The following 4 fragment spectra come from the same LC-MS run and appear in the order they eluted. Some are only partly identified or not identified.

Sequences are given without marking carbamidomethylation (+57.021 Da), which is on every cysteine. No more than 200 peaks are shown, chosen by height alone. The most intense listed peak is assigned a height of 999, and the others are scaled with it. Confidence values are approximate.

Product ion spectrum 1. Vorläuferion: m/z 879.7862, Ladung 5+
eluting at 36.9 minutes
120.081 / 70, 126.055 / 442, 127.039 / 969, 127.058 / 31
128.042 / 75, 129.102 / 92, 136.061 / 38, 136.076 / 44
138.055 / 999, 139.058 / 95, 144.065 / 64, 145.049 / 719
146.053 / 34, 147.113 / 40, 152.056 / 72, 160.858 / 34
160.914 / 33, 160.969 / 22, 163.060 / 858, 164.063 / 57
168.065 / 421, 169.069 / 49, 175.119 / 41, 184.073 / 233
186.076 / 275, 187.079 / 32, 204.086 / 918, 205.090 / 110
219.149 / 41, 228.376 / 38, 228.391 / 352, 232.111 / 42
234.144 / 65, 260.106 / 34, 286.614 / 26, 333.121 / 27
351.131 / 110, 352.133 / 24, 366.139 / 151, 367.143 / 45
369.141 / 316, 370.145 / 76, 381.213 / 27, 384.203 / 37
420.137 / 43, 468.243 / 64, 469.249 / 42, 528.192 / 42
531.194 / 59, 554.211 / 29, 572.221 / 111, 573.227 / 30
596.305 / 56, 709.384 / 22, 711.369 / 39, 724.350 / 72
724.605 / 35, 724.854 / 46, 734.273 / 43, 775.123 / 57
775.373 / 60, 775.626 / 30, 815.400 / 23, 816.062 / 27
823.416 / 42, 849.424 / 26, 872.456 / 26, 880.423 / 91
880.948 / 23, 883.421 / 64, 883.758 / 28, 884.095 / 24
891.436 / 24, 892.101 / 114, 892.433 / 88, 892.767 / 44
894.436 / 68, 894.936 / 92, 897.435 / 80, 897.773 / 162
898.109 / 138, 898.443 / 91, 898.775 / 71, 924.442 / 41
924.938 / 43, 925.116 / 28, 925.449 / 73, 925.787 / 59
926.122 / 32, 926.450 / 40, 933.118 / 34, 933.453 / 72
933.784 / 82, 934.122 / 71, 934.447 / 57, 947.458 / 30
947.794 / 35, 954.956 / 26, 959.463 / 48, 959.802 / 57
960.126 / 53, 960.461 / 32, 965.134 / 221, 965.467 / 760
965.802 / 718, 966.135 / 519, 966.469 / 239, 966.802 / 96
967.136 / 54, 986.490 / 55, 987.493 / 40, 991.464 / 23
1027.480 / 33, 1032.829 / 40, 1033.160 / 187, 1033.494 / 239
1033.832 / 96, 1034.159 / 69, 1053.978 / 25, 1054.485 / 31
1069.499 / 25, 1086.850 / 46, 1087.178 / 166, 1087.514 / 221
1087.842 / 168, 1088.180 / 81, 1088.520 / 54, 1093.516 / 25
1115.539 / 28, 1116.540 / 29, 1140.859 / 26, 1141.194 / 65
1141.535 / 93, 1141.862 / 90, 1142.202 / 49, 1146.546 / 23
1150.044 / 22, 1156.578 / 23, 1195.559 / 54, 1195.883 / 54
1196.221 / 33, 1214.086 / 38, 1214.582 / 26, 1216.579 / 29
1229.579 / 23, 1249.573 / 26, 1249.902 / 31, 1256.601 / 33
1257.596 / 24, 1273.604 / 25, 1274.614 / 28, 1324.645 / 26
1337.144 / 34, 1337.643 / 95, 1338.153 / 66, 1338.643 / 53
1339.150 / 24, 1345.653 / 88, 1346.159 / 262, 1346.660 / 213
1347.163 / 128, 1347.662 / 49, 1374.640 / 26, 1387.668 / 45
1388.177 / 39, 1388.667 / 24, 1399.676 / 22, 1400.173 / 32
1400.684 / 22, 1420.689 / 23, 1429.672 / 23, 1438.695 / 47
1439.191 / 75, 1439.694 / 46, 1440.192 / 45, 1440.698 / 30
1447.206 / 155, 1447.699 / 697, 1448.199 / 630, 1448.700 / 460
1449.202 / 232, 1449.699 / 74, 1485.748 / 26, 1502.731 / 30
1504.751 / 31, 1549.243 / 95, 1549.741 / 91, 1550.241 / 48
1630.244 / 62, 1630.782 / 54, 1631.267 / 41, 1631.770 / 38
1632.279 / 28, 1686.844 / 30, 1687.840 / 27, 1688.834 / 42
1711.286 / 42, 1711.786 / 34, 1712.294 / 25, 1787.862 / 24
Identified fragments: 147.113 [y1 +K]; 234.144 [y2 +S]; 381.213 [y3 +F]; 468.243 [y4 +S]; 596.305 [y5 +Q]; 823.416 [y7 +NI]; 986.490 [y8 +Y]; 1115.539 [y9 +E]; 1216.579 [y10 +T]; 1387.668 [y12 +NG]; 384.203 [b3 +VFH]; 711.369 [b6 +NGR]; 129.102 [y1-H2O]; 933.453 [y16-NH3++]; 1214.086 [y21-NH3++]; 925.449 [b16-H2O++]; 219.149 [a2]; 138.055 [HexNAc fragment oxonium]; 144.065 [HexNAc fragment oxonium]; 168.065 [HexNAc-2H2O oxonium]; 186.076 [HexNAc-H2O oxonium]; 204.086 [HexNAc oxonium]; 366.139 [HexHexNAc oxonium]; 528.192 [Hex2HexNAc oxonium]; 897.435 [Y0+++]; 965.134 [Y1+++]; 1032.829 [Y2+++]; 1086.850 [Y3+++]; 1140.859 [Y4+++]; 1345.653 [Y0++]; 1447.206 [Y1++]; 120.081 [imm F]; 136.076 [imm Y]; 139.058 [HexNAc fragment oxonium 13C]; 169.069 [HexNAc-2H2O oxonium 13C]; 187.079 [HexNAc-H2O oxonium 13C]; 205.090 [HexNAc oxonium 13C]; 367.143 [HexHexNAc oxonium 13C]; 469.249 [y4 13C]; 897.773 [Y0+++ 13C]; 898.109 [Y0+++ 13C2]; 898.443 [Y0+++ 13C3]; 965.467 [Y1+++ 13C]; 965.802 [Y1+++ 13C2]; 966.135 [Y1+++ 13C3]; 987.493 [y8 13C]; 1033.160 [Y2+++ 13C]; 1033.494 [Y2+++ 13C2]; 1033.832 [Y2+++ 13C3]; 1087.178 [Y3+++ 13C]; 1087.514 [Y3+++ 13C2]; 1087.842 [Y3+++ 13C3]; 1116.540 [y9 13C]; 1141.194 [Y4+++ 13C]; 1141.535 [Y4+++ 13C2]; 1141.862 [Y4+++ 13C3]; 1214.582 [y21-NH3++ 13C]; 1346.159 [Y0++ 13C]; 1346.660 [Y0++ 13C2]; 1347.163 [Y0++ 13C3]; 1388.667 [y12 13C]; 1447.699 [Y1++ 13C]; 1448.199 [Y1++ 13C2]; 1448.700 [Y1++ 13C3]
Best hit: VFHNGRPYGKFN[+1702.5813]GTEYNIQSFSK isolated at M+2
P(correct): 0.90
Runners-up: nothing close

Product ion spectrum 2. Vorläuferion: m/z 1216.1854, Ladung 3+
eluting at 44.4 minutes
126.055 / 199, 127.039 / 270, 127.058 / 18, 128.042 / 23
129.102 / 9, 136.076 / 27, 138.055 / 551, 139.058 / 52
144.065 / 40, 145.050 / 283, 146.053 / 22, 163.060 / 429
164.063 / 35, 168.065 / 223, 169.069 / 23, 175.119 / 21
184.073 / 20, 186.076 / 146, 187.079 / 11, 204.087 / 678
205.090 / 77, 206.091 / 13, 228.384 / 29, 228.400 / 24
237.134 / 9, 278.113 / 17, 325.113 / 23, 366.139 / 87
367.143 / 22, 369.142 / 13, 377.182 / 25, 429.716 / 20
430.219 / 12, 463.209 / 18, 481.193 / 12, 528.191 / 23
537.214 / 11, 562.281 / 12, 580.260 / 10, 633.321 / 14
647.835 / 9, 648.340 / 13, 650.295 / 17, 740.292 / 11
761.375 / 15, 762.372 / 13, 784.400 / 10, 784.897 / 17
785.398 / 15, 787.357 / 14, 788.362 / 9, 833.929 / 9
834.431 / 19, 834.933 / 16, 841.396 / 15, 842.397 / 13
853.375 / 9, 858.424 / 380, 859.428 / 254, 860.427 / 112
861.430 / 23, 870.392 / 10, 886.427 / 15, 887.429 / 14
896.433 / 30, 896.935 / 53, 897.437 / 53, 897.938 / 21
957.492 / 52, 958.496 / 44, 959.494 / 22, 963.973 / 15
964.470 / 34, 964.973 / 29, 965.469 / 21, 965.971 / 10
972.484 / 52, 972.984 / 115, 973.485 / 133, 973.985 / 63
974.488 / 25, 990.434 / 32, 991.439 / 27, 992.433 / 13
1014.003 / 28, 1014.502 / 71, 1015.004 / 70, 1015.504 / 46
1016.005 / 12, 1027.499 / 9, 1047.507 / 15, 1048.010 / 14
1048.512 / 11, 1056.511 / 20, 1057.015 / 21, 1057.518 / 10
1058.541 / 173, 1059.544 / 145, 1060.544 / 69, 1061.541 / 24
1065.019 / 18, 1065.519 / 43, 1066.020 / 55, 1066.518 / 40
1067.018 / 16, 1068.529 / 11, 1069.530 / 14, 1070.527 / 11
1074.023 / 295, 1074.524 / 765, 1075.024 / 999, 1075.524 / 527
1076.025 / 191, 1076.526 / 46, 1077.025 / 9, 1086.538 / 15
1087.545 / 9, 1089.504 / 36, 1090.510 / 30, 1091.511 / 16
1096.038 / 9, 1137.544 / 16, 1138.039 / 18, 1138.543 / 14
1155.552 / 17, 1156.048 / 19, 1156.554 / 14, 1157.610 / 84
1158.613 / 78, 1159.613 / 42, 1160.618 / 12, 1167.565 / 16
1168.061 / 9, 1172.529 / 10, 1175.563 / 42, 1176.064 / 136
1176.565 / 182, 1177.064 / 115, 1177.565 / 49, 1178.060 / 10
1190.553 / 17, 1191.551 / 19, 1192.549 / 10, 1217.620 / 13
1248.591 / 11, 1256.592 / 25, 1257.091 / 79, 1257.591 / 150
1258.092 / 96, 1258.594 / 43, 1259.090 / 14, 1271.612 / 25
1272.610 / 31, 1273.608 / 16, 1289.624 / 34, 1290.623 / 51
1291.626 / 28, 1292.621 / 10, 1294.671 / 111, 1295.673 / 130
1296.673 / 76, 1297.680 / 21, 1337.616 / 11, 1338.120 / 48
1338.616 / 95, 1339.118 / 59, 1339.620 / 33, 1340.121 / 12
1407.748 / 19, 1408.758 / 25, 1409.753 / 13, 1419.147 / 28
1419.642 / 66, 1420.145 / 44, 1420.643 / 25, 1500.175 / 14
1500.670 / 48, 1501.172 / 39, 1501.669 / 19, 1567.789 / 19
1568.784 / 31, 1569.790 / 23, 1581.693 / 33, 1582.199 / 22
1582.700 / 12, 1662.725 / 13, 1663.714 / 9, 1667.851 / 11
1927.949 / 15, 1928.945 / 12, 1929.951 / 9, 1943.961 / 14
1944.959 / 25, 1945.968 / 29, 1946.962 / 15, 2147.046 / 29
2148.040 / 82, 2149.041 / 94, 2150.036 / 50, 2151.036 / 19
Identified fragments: 175.119 [y1 +R]; 463.209 [y3 +QC]; 562.281 [y4 +V]; 633.321 [y5 +A]; 761.375 [y7 +GA]; 858.424 [y8 +P]; 429.716 [y8++]; 957.492 [y9 +V]; 1058.541 [y10 +T]; 1157.610 [y11 +V]; 1294.671 [y12 +H]; 647.835 [y12++]; 1407.748 [y13 +I]; 1567.789 [y14 +C]; 784.400 [y14++]; 278.113 [b2 +YN]; 377.182 [b3 +V]; 537.214 [b4 +C]; 650.295 [b5 +I]; 787.357 [b6 +H]; 886.427 [b7 +V]; 1086.538 [b9 +TV]; 841.396 [y8-NH3]; 1068.529 [b9-H2O]; 138.055 [HexNAc fragment oxonium]; 144.065 [HexNAc fragment oxonium]; 168.065 [HexNAc-2H2O oxonium]; 186.076 [HexNAc-H2O oxonium]; 204.087 [HexNAc oxonium]; 366.139 [HexHexNAc oxonium]; 528.191 [Hex2HexNAc oxonium]; 972.484 [Y0++]; 1074.023 [Y1++]; 1175.563 [Y2++]; 1256.592 [Y3++]; 1337.616 [Y4++]; 1943.961 [Y0]; 2147.046 [Y1]; 237.134 [HV internal]; 136.076 [imm Y]; 139.058 [HexNAc fragment oxonium 13C]; 169.069 [HexNAc-2H2O oxonium 13C]; 187.079 [HexNAc-H2O oxonium 13C]; 205.090 [HexNAc oxonium 13C]; 206.091 [HexNAc oxonium 13C2]; 367.143 [HexHexNAc oxonium 13C]; 430.219 [y8++ 13C]; 648.340 [y12++ 13C]; 762.372 [y7 13C]; 784.897 [y14++ 13C]; 785.398 [y14++ 13C2]; 788.362 [b6 13C]; 842.397 [y8-NH3 13C]; 859.428 [y8 13C]; 860.427 [y8 13C2]; 861.430 [y8 13C3]; 887.429 [b7 13C]; 958.496 [y9 13C]; 959.494 [y9 13C2]; 972.984 [Y0++ 13C]; 973.485 [Y0++ 13C2]; 973.985 [Y0++ 13C3]; 1059.544 [y10 13C]; 1060.544 [y10 13C2]; 1061.541 [y10 13C3]; 1087.545 [b9 13C]; 1158.613 [y11 13C]; 1159.613 [y11 13C2]; 1160.618 [y11 13C3]; 1295.673 [y12 13C]; 1296.673 [y12 13C2]; 1297.680 [y12 13C3]; 1408.758 [y13 13C]; 1409.753 [y13 13C2]; 1568.784 [y14 13C]; 1569.790 [y14 13C2]; 1944.959 [Y0 13C]; 1945.968 [Y0 13C2]; 1946.962 [Y0 13C3]
Best hit: YN[+1702.5813]VCIHVTVPGAAVQCR
P(correct): 0.90
Runners-up: nothing close

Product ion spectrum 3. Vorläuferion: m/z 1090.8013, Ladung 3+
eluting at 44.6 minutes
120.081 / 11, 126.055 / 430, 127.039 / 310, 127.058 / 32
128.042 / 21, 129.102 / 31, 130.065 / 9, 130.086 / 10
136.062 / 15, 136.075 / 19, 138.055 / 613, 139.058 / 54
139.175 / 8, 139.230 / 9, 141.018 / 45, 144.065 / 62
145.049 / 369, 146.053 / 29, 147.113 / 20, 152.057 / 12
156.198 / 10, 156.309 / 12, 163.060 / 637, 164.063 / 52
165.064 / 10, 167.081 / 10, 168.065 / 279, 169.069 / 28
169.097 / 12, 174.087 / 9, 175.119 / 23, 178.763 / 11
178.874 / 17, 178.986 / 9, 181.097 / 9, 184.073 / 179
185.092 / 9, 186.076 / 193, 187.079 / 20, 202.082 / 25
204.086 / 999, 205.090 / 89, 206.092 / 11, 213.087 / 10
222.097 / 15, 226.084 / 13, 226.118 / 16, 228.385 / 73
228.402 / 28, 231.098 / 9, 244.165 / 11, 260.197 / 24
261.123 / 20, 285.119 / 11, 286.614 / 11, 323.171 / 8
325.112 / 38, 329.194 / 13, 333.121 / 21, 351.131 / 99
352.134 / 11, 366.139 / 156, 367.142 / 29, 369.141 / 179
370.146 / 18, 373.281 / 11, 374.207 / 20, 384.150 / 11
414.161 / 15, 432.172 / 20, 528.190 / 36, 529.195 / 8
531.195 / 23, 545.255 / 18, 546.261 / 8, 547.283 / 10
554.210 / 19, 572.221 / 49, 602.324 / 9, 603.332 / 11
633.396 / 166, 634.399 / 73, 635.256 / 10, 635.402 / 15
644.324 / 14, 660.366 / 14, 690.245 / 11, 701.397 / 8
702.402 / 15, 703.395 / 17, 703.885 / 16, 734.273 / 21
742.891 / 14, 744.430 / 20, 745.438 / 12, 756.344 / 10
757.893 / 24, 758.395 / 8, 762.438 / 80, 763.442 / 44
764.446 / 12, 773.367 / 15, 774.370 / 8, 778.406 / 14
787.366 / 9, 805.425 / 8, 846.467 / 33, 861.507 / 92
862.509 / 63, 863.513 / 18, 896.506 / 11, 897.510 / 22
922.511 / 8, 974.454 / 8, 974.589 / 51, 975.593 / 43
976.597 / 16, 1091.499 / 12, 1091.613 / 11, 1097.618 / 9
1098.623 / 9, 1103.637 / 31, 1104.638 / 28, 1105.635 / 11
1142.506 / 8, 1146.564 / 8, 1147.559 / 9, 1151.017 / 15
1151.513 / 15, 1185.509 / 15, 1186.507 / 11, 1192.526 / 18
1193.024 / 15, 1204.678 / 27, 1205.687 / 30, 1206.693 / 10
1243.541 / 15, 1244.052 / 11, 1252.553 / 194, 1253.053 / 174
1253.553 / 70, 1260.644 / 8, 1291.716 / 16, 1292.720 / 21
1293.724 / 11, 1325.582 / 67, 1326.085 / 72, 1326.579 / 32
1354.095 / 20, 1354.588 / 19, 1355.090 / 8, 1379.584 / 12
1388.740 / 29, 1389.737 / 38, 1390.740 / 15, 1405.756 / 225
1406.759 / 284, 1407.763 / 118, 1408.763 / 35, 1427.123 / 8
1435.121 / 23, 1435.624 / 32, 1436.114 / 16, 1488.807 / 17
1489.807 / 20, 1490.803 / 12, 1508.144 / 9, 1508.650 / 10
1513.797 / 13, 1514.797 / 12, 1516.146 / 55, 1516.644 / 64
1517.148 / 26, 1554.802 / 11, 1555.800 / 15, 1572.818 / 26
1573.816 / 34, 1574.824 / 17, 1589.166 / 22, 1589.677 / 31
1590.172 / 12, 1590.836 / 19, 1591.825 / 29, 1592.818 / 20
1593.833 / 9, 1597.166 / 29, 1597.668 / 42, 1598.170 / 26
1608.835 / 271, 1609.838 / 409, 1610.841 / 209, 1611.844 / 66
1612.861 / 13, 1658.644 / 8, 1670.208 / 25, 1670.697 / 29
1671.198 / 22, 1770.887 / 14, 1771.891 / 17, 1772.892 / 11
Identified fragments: 147.113 [y1 +K]; 260.197 [y2 +L]; 373.281 [y3 +I]; 633.396 [y5 +PY]; 762.438 [y6 +E]; 861.507 [y7 +V]; 974.589 [y8 +I]; 1103.637 [y9 +E]; 1204.678 [y10 +T]; 1291.716 [y11 +S]; 202.082 [b2 +NS]; 432.172 [b4 +TE]; 545.255 [b5 +I]; 644.324 [b6 +V]; 773.367 [b7 +E]; 129.102 [y1-H2O]; 744.430 [y6-H2O]; 184.073 [b2-H2O]; 285.119 [b3-H2O]; 414.161 [b4-H2O]; 138.055 [HexNAc fragment oxonium]; 144.065 [HexNAc fragment oxonium]; 168.065 [HexNAc-2H2O oxonium]; 186.076 [HexNAc-H2O oxonium]; 204.086 [HexNAc oxonium]; 366.139 [HexHexNAc oxonium]; 528.190 [Hex2HexNAc oxonium]; 1405.756 [Y0]; 1608.835 [Y1]; 213.087 [TE-H2O internal]; 231.098 [TE internal]; 261.123 [PY internal]; 374.207 [PYI internal]; 136.075 [imm Y]; 139.058 [HexNAc fragment oxonium 13C]; 169.069 [HexNAc-2H2O oxonium 13C]; 187.079 [HexNAc-H2O oxonium 13C]; 205.090 [HexNAc oxonium 13C]; 206.092 [HexNAc oxonium 13C2]; 367.142 [HexHexNAc oxonium 13C]; 529.195 [Hex2HexNAc oxonium 13C]; 546.261 [b5 13C]; 634.399 [y5 13C]; 635.402 [y5 13C2]; 745.438 [y6-H2O 13C]; 763.442 [y6 13C]; 764.446 [y6 13C2]; 774.370 [b7 13C]; 862.509 [y7 13C]; 863.513 [y7 13C2]; 975.593 [y8 13C]; 976.597 [y8 13C2]; 1104.638 [y9 13C]; 1105.635 [y9 13C2]; 1205.687 [y10 13C]; 1206.693 [y10 13C2]; 1292.720 [y11 13C]; 1293.724 [y11 13C2]; 1406.759 [Y0 13C]; 1407.763 [Y0 13C2]; 1408.763 [Y0 13C3]; 1609.838 [Y1 13C]; 1610.841 [Y1 13C2]; 1611.844 [Y1 13C3]
Best hit: N[+1864.6342]STEIVEPYILK
P(correct): 0.90
Runners-up: nothing close

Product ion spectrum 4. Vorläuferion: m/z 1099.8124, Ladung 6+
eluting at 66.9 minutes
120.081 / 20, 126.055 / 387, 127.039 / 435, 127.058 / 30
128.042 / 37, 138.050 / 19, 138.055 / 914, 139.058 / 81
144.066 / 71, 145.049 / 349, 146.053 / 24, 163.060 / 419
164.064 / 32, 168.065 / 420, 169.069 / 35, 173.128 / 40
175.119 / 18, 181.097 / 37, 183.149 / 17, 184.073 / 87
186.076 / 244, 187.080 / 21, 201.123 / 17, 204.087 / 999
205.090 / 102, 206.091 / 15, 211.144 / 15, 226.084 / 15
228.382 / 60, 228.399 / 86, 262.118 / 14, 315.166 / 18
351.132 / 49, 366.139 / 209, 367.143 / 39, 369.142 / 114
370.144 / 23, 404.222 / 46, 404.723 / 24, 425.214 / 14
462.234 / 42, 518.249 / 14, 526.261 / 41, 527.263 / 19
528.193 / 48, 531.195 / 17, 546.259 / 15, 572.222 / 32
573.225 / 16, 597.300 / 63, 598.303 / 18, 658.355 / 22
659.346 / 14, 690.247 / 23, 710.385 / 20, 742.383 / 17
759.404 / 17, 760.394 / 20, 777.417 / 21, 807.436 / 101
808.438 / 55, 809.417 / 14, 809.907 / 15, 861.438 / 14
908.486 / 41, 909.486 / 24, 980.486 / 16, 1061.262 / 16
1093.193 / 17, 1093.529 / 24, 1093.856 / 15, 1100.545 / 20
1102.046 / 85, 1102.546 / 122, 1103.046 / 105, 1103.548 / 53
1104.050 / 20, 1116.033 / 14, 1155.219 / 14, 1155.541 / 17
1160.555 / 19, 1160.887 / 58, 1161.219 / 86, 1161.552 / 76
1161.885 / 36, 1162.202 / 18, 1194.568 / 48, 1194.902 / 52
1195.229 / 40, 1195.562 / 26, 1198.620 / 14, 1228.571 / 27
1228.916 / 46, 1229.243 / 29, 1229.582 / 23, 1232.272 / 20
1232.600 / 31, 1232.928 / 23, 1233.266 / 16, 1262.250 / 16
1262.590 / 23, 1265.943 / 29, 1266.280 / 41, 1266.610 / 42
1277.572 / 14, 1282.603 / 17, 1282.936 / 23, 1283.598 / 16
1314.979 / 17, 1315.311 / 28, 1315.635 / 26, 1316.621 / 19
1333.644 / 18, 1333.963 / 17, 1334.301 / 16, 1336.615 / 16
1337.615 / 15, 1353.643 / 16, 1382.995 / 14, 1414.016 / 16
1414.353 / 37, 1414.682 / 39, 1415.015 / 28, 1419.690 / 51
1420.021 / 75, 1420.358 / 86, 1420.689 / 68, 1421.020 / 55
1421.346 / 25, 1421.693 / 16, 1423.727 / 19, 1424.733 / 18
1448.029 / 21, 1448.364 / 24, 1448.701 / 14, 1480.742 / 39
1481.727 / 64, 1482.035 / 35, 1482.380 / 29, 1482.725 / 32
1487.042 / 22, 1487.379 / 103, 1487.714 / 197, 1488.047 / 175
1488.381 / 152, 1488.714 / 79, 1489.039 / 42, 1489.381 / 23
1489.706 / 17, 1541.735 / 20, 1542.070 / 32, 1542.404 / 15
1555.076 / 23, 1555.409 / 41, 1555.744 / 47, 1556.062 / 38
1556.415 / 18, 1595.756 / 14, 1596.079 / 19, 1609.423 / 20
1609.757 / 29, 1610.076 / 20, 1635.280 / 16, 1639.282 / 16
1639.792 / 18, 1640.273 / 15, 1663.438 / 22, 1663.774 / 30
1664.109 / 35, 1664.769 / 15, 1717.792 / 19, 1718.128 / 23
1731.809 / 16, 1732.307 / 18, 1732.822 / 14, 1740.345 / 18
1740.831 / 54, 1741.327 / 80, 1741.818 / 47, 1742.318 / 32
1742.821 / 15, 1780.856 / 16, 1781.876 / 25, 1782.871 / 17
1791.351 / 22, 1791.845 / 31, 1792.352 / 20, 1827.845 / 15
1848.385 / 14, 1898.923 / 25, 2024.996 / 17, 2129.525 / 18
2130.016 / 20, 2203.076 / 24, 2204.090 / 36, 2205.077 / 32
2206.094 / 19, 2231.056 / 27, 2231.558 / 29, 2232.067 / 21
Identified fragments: none
Best hit: no confident match

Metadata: The study covers Spodoptera frugiperda and Trichoplusia ni. Sample conditions: strain: Sf9; material: whole cell lysate; medium: IPL-41 medium without additives; time: 4 days; extract: tryptic glycopeptides, IP-HILIC enriched; fraction: IP-HILIC fraction 35. Proteins were cut into peptides with trypsin. Data were collected on Orbitrap Exploris 480.